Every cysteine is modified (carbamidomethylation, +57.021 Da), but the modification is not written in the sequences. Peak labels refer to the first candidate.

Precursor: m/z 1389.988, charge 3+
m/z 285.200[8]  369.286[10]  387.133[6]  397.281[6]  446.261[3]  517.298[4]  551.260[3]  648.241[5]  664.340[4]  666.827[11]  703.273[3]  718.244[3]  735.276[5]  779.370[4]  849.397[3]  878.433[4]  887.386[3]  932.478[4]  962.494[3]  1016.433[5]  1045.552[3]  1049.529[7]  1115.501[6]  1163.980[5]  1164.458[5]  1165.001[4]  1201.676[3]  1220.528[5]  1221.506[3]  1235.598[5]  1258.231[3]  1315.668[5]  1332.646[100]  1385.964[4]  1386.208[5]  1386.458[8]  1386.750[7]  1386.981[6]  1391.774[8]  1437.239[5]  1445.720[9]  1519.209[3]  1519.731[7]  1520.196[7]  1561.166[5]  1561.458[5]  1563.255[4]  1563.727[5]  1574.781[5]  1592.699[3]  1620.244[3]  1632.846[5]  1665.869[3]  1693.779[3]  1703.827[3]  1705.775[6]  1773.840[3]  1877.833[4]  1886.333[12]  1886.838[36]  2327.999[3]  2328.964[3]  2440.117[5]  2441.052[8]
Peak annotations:
- y4, 446.26
- y5, 517.30
- y9, 962.49
- y10, 1049.53
- y12, 1235.60
- y13, 1332.65
- y13++, 666.83
- y14, 1445.72
- y15, 1574.78
- y16, 1703.83
- y27++, 1519.21
- y33++, 1886.33
- b4, 397.28
- y15-NH3++, 779.37
- y33-NH3++, 1877.83
- a4, 369.29
- int PEC, 387.13
- int PECFN, 648.24
- int PECFNS, 735.28
- y33++ isotope, 1886.84
Sequence: IVALPECFNSPYGTQYFKDYAEEIPGESSNMLAEVAK
How sure: 0.90
Mods: only the fixed ones
Share of listed intensity explained: 54%
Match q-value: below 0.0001
Source protein: omega-amidase (NEMVEDRAFT_v1g139747, A7T002)
Order taken from the database: I1-L4, P5-S10, P11-A21, G26-E27, S29-L32, E34-K37

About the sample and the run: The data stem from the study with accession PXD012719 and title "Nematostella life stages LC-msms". Organism: Nematostella vectensis. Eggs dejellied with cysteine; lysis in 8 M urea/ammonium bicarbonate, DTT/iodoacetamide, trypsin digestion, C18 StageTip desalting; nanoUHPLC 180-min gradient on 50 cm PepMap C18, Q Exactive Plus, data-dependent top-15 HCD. Enzymatic digestion was performed using trypsin. Spectra were acquired by HCD fragmentation.